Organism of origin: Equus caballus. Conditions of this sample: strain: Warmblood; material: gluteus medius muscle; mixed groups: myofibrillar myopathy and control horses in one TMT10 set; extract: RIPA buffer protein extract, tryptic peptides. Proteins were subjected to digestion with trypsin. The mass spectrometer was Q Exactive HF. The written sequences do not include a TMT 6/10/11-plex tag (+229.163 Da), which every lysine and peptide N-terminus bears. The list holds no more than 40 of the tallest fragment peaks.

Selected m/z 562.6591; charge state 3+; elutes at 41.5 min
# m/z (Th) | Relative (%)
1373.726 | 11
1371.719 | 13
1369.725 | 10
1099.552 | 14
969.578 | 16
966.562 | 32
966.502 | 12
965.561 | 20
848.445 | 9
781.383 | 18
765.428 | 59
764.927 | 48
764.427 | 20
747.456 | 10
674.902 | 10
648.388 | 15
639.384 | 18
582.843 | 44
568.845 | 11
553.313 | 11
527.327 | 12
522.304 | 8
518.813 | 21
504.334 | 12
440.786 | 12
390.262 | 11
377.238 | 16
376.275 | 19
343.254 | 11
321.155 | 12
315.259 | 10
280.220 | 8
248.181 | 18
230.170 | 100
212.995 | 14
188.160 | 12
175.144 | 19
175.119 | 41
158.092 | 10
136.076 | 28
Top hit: KGYTQQLAYR [secure, 99%]
Mods: only the fixed ones; Chemical formula: C71[13C]8H126N18[15N]2O20; Backbone bonds with an ion: 6 of 9; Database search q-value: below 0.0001; Order taken from the database: G2-Q5
Assignments: 230.170 -> cleaved tag, 582.843 -> b6++, 175.119 -> y1+, 136.076 -> Imm-Y, 518.813 -> b5++, 639.384 -> b7++, 1099.552 -> y9+, 321.155 -> y2-NH3+, 674.902 -> b8++, 158.092 -> y1-NH3+, 522.304 -> y4+